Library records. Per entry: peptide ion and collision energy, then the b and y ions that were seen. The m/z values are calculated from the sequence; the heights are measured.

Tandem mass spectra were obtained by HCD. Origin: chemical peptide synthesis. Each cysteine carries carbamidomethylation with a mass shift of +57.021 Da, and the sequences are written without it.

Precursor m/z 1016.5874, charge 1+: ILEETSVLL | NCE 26
BEGIN PEAKS
> 227.175, 14 <b2>
> 245.186, 6 <y2>
> 356.218, 22 <b3>
> 485.261, 27 <b4>
> 532.334, 6 <y5>
> 586.308, 37 <b5>
> 661.377, 4 <y6>
> 673.340, 49 <b6>
> 772.409, 100 <b7>
> 790.419, 8 <y7>
> 885.493, 69 <b8>
END PEAKS

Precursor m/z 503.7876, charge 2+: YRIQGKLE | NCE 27
BEGIN PEAKS
> 148.060, 12 <y1>
> 261.145, 34 <y2>
> 320.172, 5 <b2>
> 373.719, 17 <b6^2+>
> 389.239, 2 <y3>
> 422.256, 3 <y7^2+>
> 430.261, 100 <b7^2+>
> 433.256, 3 <b3>
> 446.261, 6 <y4>
> 561.314, 17 <b4>
> 618.336, 16 <b5>
> 687.404, 4 <y6>
> 746.431, 72 <b6>
> 843.505, 1 <y7>
> 859.515, 7 <b7>
END PEAKS

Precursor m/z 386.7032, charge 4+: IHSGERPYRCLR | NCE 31
BEGIN PEAKS
> 175.119, 21 <y1>
> 251.150, 15 <b2>
> 288.203, 2 <y2>
> 338.182, 3 <b3>
> 340.855, 5 <y7^3+>
> 384.203, 2 <y5^2+>
> 402.877, 8 <y9^3+>
> 431.888, 100 <y10^3+>
> 432.729, 19 <y6^2+>
> 448.234, 5 <y3>
> 457.231, 1 <b11^3+>
> 477.574, 80 <y11^3+>
> 510.780, 8 <y7^2+>
> 603.812, 5 <y9^2+>
> 628.801, 1 <b10^2+>
> 647.328, 16 <y10^2+>
> 864.451, 1 <y6>
END PEAKS

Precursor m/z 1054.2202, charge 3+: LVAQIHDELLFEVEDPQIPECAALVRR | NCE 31
BEGIN PEAKS
> 175.119, 6 <y1>
> 213.160, 11 <b2>
> 284.197, 4 <b3>
> 412.255, 11 <b4>
> 423.242, 1 <y7^2+>
> 525.340, 4 <b5>
> 536.290, 9 <y9^2+>
> 662.398, 4 <b6>
> 705.388, 100 <y12^2+>
> 762.901, 2 <y13^2+>
> 777.425, 4 <b7>
> 876.957, 4 <y15^2+>
> 906.468, 4 <b8>
> 1015.012, 4 <y17^2+>
> 1019.552, 5 <b9>
> 1071.573, 7 <y9>
> 1132.636, 4 <b10>
> 1192.618, 4 <y20^2+>
> 1250.131, 6 <y21^2+>
> 1318.661, 9 <y22^2+>
> 1409.768, 12 <y12>
> 1751.885, 3 <b15>
> 1752.906, 5 <y15>
END PEAKS

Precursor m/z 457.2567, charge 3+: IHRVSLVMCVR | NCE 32
BEGIN PEAKS
> 175.119, 16 <y1>
> 204.129, 3 <b3^2+>
> 251.150, 6 <b2>
> 253.664, 2 <b4^2+>
> 274.187, 7 <y2>
> 283.133, 4 <y4^2+>
> 297.180, 22 <b5^2+>
> 353.722, 12 <b6^2+>
> 403.256, 5 <b7^2+>
> 407.251, 4 <b3>
> 434.218, 38 <y3>
> 506.320, 2 <b4>
> 560.310, 24 <y9^2+>
> 565.258, 87 <y4>
> 593.352, 27 <b5>
> 628.839, 100 <y10^2+>
> 664.327, 32 <y5>
> 706.436, 28 <b6>
> 805.504, 7 <b7>
> 864.443, 4 <y7>
> 936.545, 1 <b8>
> 963.511, 5 <y8>
END PEAKS

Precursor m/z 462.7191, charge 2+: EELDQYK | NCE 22
BEGIN PEAKS
> 147.113, 13 <y1>
> 259.092, 11 <b2>
> 310.176, 31 <y2>
> 333.676, 41 <y5^2+>
> 438.235, 24 <y3>
> 553.262, 100 <y4>
> 666.346, 68 <y5>
> 795.388, 3 <y6>
END PEAKS

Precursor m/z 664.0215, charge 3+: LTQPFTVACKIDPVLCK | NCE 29
BEGIN PEAKS
> 147.113, 6 <y1>
> 215.139, 10 <b2>
> 307.143, 14 <y2>
> 308.678, 2 <y5^2+>
> 343.198, 2 <b3>
> 420.228, 8 <y3>
> 566.796, 2 <y9^2+>
> 602.315, 10 <y10^2+>
> 616.349, 32 <y5>
> 630.344, 1 <b11^2+>
> 651.849, 5 <y11^2+>
> 702.373, 11 <y12^2+>
> 731.376, 7 <y6>
> 775.907, 9 <y13^2+>
> 824.433, 100 <y14^2+>
> 844.460, 6 <y7>
> 888.463, 7 <y15^2+>
> 922.476, 1 <b16^2+>
> 938.987, 8 <y16^2+>
> 972.555, 3 <y8>
> 1132.585, 5 <y9>
> 1203.622, 8 <y10>
> 1302.691, 2 <y11>
> 1403.739, 1 <y12>
END PEAKS

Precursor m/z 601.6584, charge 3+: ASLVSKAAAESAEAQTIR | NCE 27
BEGIN PEAKS
> 159.076, 18 <b2>
> 175.119, 12 <y1>
> 259.158, 1 <y4^2+>
> 272.160, 15 <b3>
> 288.203, 9 <y2>
> 294.677, 4 <y5^2+>
> 359.198, 6 <y6^2+>
> 371.229, 15 <b4>
> 389.251, 27 <y3>
> 394.717, 6 <y7^2+>
> 400.237, 2 <b9^2+>
> 438.233, 6 <y8^2+>
> 458.261, 3 <b5>
> 464.759, 8 <b10^2+>
> 508.275, 11 <b11^2+>
> 517.309, 43 <y4>
> 543.793, 3 <b12^2+>
> 586.356, 2 <b6>
> 588.346, 82 <y5>
> 608.314, 7 <b13^2+>
> 643.833, 1 <b14^2+>
> 657.393, 3 <b7>
> 673.357, 8 <y13^2+>
> 707.862, 12 <b15^2+>
> 716.873, 46 <y14^2+>
> 717.389, 100 <y6>
> 728.430, 14 <b8>
> 758.386, 3 <b16^2+>
> 766.407, 50 <y15^2+>
> 788.426, 31 <y7>
> 799.467, 14 <b9>
> 814.928, 2 <b17^2+>
> 822.949, 26 <y16^2+>
> 866.465, 4 <y17^2+>
> 875.458, 37 <y8>
> 928.510, 16 <b10>
> 1004.501, 8 <y9>
> 1015.542, 7 <b11>
> 1075.538, 4 <y10>
> 1086.579, 6 <b12>
> 1146.575, 6 <y11>
> 1215.622, 3 <b13>
> 1217.612, 5 <y12>
END PEAKS

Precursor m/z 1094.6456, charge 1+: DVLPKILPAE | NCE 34
BEGIN PEAKS
> 148.060, 2 <y1>
> 215.103, 21 <b2>
> 316.150, 23 <y3>
> 328.187, 17 <b3>
> 425.239, 9 <b4>
> 429.234, 15 <y4>
> 553.334, 14 <b5>
> 666.419, 100 <b6>
> 670.413, 2 <y6>
> 767.466, 31 <y7>
> 779.503, 62 <b7>
> 876.555, 1 <b8>
> 880.550, 3 <y8>
END PEAKS

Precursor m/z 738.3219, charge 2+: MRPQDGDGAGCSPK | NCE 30
BEGIN PEAKS
> 244.166, 100 <y2>
> 288.149, 38 <b2>
> 331.198, 25 <y3>
> 594.751, 25 <y12^2+>
> 628.287, 62 <b5>
> 676.308, 50 <y7>
> 800.336, 62 <b7>
> 848.357, 50 <y9>
> 985.416, 12 <b10>
> 1145.446, 25 <b11>
> 1188.495, 50 <y12>
> 1232.478, 62 <b12>
END PEAKS

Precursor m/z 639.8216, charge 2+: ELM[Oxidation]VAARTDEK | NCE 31
BEGIN PEAKS
> 147.113, 50 <y1>
> 243.134, 24 <b2>
> 276.155, 100 <y2>
> 390.169, 32 <b3>
> 492.230, 9 <y4>
> 518.758, 88 <y9^2+>
> 575.300, 21 <y10^2+>
> 631.312, 85 <b6>
> 719.368, 50 <y6>
> 790.405, 94 <y7>
> 889.474, 88 <y8>
> 1003.488, 71 <b9>
> 1036.509, 29 <y9>
> 1132.530, 24 <b10>
END PEAKS

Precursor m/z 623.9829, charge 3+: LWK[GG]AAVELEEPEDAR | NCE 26
BEGIN PEAKS
> 175.119, 3 <y1>
> 246.156, 12 <y2>
> 294.143, 33 <y5^2+>
> 300.171, 9 <b2>
> 361.183, 6 <y3>
> 392.229, 3 <b6^2+>
> 456.751, 7 <b7^2+>
> 479.727, 4 <y8^2+>
> 490.226, 5 <y4>
> 513.293, 8 <b8^2+>
> 542.309, 7 <b3>
> 577.814, 3 <b9^2+>
> 587.278, 100 <y5>
> 613.346, 11 <b4>
> 642.335, 2 <b10^2+>
> 684.383, 10 <b5>
> 716.321, 40 <y6>
> 783.451, 15 <b6>
> 785.889, 7 <y13^2+>
> 845.364, 37 <y7>
> 878.929, 3 <y14^2+>
> 912.494, 34 <b7>
> 958.448, 16 <y8>
> 1025.578, 12 <b8>
> 1087.490, 7 <y9>
> 1154.620, 7 <b9>
> 1283.663, 4 <b10>
END PEAKS

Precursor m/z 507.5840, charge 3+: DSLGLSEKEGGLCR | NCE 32
BEGIN PEAKS
> 175.119, 14 <y1>
> 203.066, 18 <b2>
> 316.150, 2 <b3>
> 335.150, 5 <y2>
> 373.172, 7 <b4>
> 410.211, 16 <y7^2+>
> 448.234, 2 <y3>
> 474.732, 7 <y8^2+>
> 486.256, 2 <b5>
> 505.255, 7 <y4>
> 518.248, 41 <y9^2+>
> 562.277, 32 <y5>
> 574.790, 18 <y10^2+>
> 603.301, 100 <y11^2+>
> 659.843, 27 <y12^2+>
> 691.319, 31 <y6>
> 703.359, 3 <y13^2+>
> 819.414, 14 <y7>
> 948.457, 5 <y8>
> 1035.489, 7 <y9>
END PEAKS